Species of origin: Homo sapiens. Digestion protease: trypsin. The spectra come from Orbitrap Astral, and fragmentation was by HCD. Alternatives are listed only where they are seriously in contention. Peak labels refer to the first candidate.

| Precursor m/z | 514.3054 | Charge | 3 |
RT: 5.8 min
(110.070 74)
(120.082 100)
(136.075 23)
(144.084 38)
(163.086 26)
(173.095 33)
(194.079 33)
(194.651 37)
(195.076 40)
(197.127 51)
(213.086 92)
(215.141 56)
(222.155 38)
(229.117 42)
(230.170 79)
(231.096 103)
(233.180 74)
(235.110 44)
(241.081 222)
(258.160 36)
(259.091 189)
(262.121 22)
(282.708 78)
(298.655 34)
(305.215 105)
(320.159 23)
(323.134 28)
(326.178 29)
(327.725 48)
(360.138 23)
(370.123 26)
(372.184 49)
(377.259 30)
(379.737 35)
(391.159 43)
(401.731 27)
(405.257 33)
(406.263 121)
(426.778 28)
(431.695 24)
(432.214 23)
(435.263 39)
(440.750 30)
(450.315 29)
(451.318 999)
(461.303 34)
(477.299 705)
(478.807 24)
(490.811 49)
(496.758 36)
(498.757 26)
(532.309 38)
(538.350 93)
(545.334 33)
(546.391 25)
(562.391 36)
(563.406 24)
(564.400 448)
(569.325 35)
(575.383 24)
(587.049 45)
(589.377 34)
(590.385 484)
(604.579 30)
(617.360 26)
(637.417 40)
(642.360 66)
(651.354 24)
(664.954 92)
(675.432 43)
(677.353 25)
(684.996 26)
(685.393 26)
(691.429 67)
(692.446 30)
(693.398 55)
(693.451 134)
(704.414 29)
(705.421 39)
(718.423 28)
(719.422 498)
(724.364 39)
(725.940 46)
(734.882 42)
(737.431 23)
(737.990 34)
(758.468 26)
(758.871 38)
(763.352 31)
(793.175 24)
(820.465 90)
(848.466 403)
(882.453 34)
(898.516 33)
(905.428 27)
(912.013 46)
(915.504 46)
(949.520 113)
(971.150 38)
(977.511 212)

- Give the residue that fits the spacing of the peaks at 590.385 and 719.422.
  The peaks are 129.037 apart, matching glutamate (E) with residue mass 129.043.

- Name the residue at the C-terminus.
  K, lysine.

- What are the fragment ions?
  y(1) +K(tmtpro) = 451.318, y(2) +I = 564.400, y(2)^2 = 282.708, y(3) +E = 693.451, b(1) +(tmtpro)-T = 406.263, b(2) +A = 477.299, b(3) +L = 590.385, b(4) +E = 719.422, b(5) +E = 848.466, b(6) +E = 977.511, y(2)-H2O = 546.391, y(3)-H2O = 675.432, a(3) = 562.391, a(4) = 691.429, a(6) = 949.520, int(EE-CO) = 231.096, int(EE-H2O) = 241.081, int(EE) = 259.091, tag ion = 305.215

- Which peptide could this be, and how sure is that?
  (tmtpro)-TALEEEIK(tmtpro)
Match probability: 99%

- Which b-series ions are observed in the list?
  b1, b2, b3, b4, b5 and b6.

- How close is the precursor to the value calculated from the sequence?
  By calculation the m/z is 514.3074, which means an error of -4.0 ppm.

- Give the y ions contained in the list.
  y1, y2 and y3.